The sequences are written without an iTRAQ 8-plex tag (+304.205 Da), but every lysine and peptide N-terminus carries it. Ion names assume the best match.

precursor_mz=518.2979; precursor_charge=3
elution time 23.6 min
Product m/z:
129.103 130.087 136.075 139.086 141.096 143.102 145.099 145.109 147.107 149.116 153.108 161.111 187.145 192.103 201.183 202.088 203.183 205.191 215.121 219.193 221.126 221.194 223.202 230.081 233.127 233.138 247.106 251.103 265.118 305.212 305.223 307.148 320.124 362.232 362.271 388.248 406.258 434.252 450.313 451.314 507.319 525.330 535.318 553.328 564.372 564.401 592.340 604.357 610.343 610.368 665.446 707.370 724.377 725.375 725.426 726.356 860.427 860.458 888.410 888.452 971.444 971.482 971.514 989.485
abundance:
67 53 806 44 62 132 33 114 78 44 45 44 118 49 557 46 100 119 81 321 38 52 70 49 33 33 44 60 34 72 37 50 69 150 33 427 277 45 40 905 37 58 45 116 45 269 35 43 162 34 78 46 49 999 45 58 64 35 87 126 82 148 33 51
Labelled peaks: 451.314 (y1 +K), 564.401 (y2 +I), 665.446 (y3 +T), 406.258 (b1 +T), 553.328 (b2 +F), 610.343 (b3 +G), 725.375 (b4 +D), 989.485 (b6 +YT), 535.318 (b2-H2O), 592.340 (b3-H2O), 707.370 (b4-H2O), 971.482 (b6-H2O), 525.330 (a2), 247.106 (int YT-H2O), 265.118 (int YT), 320.124 (int FGD), 136.075 (Imm-Y), 305.212 (whole tag)
Proposed sequence: TFGDYTIK - 0.99
Modified residues: only the fixed ones
Formula: C58[13C]14H113N15[15N]2O20
Intensity explained: 52%
Backbone bonds with an ion: 7 of 7
From protein: S-layer protein (TEU_07190, A0A097QUH3)
Protein's organism: Thermococcus eurythermalis
Observed mass: 1551.872 Da
Stretches of unproven order: none

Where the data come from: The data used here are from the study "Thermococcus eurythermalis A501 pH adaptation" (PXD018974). Sampled organism(s): Thermococcus eurythermalis. Experimental condition: strain: A501; material: cells; medium: Thermococcales rich medium; time: mid-exponential phase; mixed conditions: pH 4, pH 7 (control), pH 9; genome: CP008887-CP008888. The digesting enzyme was trypsin. The data come from TripleTOF 5600.